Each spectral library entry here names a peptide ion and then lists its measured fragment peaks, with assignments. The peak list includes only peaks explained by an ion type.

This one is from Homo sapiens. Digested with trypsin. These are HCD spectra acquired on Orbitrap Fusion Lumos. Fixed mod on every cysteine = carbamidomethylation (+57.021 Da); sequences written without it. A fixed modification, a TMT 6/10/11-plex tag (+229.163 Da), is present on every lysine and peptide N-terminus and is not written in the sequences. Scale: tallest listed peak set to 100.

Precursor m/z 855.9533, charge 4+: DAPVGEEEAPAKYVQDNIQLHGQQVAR
110.0708 29 imm. H
175.1185 18 y1
187.0709 19 GE internal
230.1694 39 whole tag
259.0934 20 EE internal
325.1872 53 APVG internal
345.1970 20 b1
398.2160 34 y7++
416.2342 45 b2
612.3558 58 b4
658.3630 80 y6
669.3806 30 b5
795.4240 100 y7
798.4191 63 b6
826.9579 24 b12++
908.4965 64 y8
927.4601 30 b7
1036.5591 58 y9
1056.5032 41 b8
1079.5620 22 b16++
1127.5425 43 b9
1136.5751 32 b17++
1137.0779 60 b17++ isotope
Match confidence: confident, 99%